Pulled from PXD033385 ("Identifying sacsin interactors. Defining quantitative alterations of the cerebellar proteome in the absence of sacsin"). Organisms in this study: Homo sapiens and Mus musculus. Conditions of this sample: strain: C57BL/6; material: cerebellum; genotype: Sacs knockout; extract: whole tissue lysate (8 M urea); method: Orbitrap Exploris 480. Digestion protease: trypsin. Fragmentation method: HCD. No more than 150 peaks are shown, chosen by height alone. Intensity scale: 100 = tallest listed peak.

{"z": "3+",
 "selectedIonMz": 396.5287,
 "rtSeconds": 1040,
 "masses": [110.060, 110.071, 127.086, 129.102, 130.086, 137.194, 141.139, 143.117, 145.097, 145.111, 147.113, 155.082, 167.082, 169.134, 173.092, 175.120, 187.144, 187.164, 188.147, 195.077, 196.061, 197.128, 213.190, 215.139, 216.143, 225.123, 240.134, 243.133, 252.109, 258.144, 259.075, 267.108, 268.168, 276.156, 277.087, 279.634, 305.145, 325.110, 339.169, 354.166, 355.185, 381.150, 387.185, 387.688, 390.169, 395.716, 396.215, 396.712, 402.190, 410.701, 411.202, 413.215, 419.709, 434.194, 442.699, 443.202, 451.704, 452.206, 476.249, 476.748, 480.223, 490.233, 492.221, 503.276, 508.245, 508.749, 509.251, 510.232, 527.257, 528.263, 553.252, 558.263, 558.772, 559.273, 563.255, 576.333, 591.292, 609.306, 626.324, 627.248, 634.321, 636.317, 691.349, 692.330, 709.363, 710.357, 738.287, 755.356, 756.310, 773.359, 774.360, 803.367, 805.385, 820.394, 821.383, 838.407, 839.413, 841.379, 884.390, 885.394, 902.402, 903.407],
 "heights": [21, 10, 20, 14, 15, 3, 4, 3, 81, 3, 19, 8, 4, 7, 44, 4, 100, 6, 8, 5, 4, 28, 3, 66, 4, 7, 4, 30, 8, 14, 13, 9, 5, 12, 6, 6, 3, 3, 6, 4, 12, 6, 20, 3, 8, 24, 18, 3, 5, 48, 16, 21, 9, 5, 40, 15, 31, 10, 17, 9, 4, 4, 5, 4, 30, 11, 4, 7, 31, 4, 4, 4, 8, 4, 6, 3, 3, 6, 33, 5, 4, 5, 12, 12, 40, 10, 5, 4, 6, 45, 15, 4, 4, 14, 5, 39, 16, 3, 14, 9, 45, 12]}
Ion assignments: y1 147.113 | y2 276.156 | y3 413.215 | y4 527.257 | y5 626.324 | y6 773.359 | y6++ 387.185 | y7 902.402 | y7++ 451.704 | y8++ 508.245 | y8+++ 339.169 | y9++ 558.772 | b2 173.092 | y1-H2O 129.102 | y1-NH3 130.086 | y2-H2O 258.144 | y4-NH3 510.232 | y5-NH3 609.306 | y6-CH4SO 709.363 | y6-H2O 755.356 | y6-CH4SO++ 355.185 | y7-CH4SO 838.407 | y7-H2O 884.390 | y7-CH4SO++ 419.709 | y7-H2O++ 442.699 | y8-CH4SO++ 476.249 | b2-H2O 155.082 | b3-H2O 268.168 | a2 145.097 | int. TL-CO 187.144 | int. TL-H2O 197.128 | int. TL 215.139 | int. LE-H2O 225.123 | int. LE 243.133 | int. NH 252.109 | int. EM[+15.9949]-H2O 259.075 | int. HE 267.108 | int. EM[+15.9949] 277.087 | int. NHE 381.150 | int. LEM[+15.9949] 390.169 | int. VNHE 480.223 | immonium H 110.071 | int. TL-CO isotope 188.147 | int. TL isotope 216.143 | y6++ isotope 387.688 | y7-H2O++ isotope 443.202 | y7++ isotope 452.206 | y8-CH4SO++ isotope 476.748 | y8++ isotope 508.749 | y8++ 2nd isotope 509.251 | y4 isotope 528.263 | y9++ isotope 559.273 | y6 isotope 774.360 | y7-CH4SO isotope 839.413 | y7-H2O isotope 885.394 | y7 isotope 903.407
Peptide call: ATLEM[+15.9949]VNHEK
Conf.: near certain, 99%
Monoisotopic mass: 1186.5652 Da
Error: -0.8 ppm
Explained intensity: 76%
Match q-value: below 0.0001
Precursor neutral mass: 1186.564 Da
Order taken from the database: none